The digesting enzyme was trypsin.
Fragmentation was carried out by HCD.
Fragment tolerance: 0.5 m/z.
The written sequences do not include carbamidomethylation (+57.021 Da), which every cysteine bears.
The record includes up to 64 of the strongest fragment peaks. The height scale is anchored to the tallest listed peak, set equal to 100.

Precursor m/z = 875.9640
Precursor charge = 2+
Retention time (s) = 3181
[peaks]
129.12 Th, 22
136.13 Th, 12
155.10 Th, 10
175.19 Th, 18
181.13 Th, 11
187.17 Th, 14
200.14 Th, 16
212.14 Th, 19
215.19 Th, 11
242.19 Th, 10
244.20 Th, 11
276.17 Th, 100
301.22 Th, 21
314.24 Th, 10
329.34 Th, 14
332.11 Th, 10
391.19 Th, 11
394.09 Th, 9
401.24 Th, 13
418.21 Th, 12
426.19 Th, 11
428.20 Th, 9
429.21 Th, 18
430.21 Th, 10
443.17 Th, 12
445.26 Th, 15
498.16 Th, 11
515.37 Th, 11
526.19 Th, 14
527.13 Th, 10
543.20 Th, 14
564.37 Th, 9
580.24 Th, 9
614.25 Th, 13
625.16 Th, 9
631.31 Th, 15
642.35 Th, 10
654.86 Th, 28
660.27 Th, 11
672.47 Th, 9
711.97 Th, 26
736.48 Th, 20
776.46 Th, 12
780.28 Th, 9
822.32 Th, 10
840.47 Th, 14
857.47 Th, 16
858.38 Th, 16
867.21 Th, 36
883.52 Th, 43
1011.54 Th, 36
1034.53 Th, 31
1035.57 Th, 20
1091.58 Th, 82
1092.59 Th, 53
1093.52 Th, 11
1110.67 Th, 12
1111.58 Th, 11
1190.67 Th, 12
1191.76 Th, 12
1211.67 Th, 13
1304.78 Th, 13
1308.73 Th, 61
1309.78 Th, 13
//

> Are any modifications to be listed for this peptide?
No modification to report.

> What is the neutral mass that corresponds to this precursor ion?
The m/z less the proton mass (1.00728), all multiplied by 2, is 1749.913 Da.

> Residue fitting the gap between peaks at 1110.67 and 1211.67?
The interval measures 101.00 and matches threonine (T), residue mass 101.05.

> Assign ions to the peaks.
y_1 = 175.19 | y_2 = 276.17 | y_3 = 391.19 | y_6 = 736.48 | y_7 = 883.52 | y_8 = 1011.54 | y_9 = 1110.67 | y_10 = 1211.67 | y_11 = 1308.73 | y_12²⁺ = 711.97 | y_13²⁺ = 776.46 | b_2 = 129.12 | b_3 = 200.14 | b_5 = 443.17 | b_5-NH3 = 426.19 | a_4 = 301.22 | y_15²⁺ or a_9 = 840.47 | parent-H2O²⁺ = 867.21 | y_11 M+1 = 1309.78

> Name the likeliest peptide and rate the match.
- AGAENPTVKFFVVDTR (99%)

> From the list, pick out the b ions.
b2, b3 and b5.

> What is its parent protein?
Dipeptidyl peptidase 4 (DPP4, P22411), residues 259 to 274 (other genes whose proteins hold it: 20).